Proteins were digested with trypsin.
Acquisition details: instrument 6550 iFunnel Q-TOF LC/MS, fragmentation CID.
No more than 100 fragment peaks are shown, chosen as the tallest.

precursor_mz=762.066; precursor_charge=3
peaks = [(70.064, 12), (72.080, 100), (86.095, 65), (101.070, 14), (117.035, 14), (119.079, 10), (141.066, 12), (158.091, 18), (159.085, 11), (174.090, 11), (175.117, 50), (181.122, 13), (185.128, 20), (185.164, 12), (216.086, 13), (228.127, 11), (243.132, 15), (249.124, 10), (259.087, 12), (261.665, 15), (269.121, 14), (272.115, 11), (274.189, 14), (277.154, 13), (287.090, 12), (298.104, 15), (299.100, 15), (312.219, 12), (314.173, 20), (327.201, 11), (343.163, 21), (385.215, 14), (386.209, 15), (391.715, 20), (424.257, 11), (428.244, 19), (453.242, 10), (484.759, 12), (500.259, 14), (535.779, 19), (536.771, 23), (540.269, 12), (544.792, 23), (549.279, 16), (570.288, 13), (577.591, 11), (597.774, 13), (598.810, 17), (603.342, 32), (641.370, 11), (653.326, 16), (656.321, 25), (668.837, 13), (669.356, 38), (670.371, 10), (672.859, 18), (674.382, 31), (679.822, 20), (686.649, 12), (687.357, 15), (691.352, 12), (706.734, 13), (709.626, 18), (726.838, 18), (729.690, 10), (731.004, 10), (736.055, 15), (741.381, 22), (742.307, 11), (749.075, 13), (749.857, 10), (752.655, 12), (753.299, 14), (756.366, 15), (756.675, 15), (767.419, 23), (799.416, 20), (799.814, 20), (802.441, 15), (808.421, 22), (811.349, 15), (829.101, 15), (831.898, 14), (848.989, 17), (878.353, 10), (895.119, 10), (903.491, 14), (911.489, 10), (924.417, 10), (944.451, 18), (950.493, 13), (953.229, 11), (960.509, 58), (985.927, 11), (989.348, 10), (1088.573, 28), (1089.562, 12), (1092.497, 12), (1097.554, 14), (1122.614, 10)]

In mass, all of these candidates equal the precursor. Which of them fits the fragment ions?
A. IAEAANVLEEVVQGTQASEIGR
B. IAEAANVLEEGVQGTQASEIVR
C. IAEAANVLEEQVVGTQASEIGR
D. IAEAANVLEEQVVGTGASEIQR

IAEAANVLEEGVQGTQASEIVR, choice B.

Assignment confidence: 99%
Fragment ions: [(175.117, "y1"), (274.189, "y2"), (603.342, "y5"), (674.382, "y6"), (802.441, "y7"), (903.491, "y8"), (960.509, "y9"), (1088.573, "y10"), (544.792, "y10^2"), (687.357, "y13^2"), (808.421, "y15^2"), (950.493, "y18^2"), (185.128, "b2"), (314.173, "b3"), (385.215, "b4"), (570.288, "b6"), (669.356, "b7"), (911.489, "b9"), (1097.554, "b11"), (158.091, "y1-NH3"), (535.779, "y10-H2O^2"), (799.416, "y15-H2O^2"), (327.201, "NVL internal"), (343.163, "AEAA internal"), (72.080, "immonium V"), (86.095, "immonium L/I"), (101.070, "immonium Q")]